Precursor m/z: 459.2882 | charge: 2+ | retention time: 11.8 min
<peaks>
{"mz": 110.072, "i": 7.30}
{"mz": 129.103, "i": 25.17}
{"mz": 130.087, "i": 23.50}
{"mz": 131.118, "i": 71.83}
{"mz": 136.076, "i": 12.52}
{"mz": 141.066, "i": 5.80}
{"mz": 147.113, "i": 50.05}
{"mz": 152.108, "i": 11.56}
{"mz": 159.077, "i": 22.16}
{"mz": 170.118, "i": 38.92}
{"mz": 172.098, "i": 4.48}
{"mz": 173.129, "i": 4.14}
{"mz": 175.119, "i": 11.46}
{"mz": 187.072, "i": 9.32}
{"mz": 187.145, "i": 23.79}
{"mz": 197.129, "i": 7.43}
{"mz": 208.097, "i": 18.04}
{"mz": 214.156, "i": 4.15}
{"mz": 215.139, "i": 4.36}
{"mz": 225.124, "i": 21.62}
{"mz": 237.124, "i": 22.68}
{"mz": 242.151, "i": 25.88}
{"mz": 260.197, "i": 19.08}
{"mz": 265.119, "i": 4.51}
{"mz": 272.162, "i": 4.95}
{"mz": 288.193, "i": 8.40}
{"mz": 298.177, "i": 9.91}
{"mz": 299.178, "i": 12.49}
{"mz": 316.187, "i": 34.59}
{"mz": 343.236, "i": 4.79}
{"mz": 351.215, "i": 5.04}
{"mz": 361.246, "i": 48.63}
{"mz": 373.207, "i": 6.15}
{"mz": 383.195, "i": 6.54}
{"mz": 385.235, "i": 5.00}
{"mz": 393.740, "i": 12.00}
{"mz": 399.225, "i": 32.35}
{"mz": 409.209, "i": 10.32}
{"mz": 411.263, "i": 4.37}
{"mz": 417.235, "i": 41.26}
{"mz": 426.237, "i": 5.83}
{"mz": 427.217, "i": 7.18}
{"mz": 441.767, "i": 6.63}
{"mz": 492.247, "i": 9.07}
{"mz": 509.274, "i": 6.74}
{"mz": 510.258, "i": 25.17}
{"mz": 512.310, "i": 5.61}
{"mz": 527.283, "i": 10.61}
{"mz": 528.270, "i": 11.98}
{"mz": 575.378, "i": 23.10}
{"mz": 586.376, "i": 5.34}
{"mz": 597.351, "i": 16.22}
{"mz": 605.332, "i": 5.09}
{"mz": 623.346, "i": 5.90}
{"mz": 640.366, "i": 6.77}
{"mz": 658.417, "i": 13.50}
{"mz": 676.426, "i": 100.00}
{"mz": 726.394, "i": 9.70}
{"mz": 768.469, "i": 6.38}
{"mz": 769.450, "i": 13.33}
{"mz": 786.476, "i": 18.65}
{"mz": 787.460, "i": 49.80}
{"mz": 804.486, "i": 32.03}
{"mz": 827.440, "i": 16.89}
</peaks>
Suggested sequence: LQTK[hydroxyisobutyryl]TIK
How sure: strong, 90%
Modified residues: hydroxyisobutyrylation on K4; Explained intensity: 58%; Cleavages seen: 6 of 6; Measured neutral mass: 916.562 Da
Annotation:
- 129.103: y1-H2O
- 130.087: y1-NH3
- 147.113: y1
- 187.145: internal TI-CO
- 197.129: internal TI-H2O
- 214.156: a2
- 215.139: internal TI
- 225.124: b2-NH3
- 242.151: b2
- 260.197: y2
- 288.193: y4++
- 298.177: internal TK[hydroxyisobutyryl]-H2O
- 316.187: internal TK[hydroxyisobutyryl]
- 343.236: y3-H2O
- 361.246: y3
- 393.740: y6-H2O++
- 399.225: internal TK[hydroxyisobutyryl]T-H2O
- 417.235: internal TK[hydroxyisobutyryl]T
- 575.378: y4
- 640.366: b5-H2O
- 658.417: y5-H2O
- 676.426: y5
- 786.476: y6-H2O
- 787.460: y6-NH3
- 804.486: y6

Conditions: The biological source of the sample is Mus musculus. Cleaved with trypsin. MS/MS on Q Exactive Plus, fragmentation by HCD.